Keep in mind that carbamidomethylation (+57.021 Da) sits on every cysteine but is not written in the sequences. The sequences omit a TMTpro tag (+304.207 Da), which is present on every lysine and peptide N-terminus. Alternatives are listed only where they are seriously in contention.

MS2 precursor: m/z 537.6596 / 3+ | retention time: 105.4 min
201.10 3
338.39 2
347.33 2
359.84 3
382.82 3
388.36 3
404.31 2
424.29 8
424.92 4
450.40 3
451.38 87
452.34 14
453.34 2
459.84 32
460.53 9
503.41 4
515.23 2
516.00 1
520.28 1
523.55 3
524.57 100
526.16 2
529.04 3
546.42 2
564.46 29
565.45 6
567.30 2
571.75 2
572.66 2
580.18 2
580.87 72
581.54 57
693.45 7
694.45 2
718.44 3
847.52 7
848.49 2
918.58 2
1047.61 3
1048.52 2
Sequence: VVSGAEAELK (99%)
Mods: only the fixed ones; Monoisotopic mass: 1609.9536 Da; Organism: Homo sapiens; Observed mass: 1609.957 Da
Marked peaks:
524.57 → b8++
451.38 → y1+
580.87 → b9++
459.84 → b7++
564.46 → y2+
452.34 → y1+ isotope
424.29 → b6++
847.52 → b6+
693.45 → y3+
565.45 → y2+ isotope
503.41 → b2+
1047.61 → b8+
718.44 → b5+
359.84 → b5++
382.82 → y4++
848.49 → b6+ isotope
347.33 → y3++
694.45 → y3+ isotope
918.58 → b7+
404.31 → b1+
1048.52 → b8+ isotope

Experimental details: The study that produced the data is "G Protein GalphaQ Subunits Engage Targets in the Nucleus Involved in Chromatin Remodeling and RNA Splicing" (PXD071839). Biological source: Homo sapiens. Sample details: strain: HEK293A; material: cells; extract: streptavidin pulldown of biotinylated proteins; multiplexed conditions: Galphaq(Q209L)-TurboID, Galphaq(wild type)-TurboID, TurboID-CaaX control. The peptides result from digestion with trypsin. Mass spectrometer Orbitrap Fusion, fragmentation CID. MS2 resolution: low (0.5 m/z tolerance).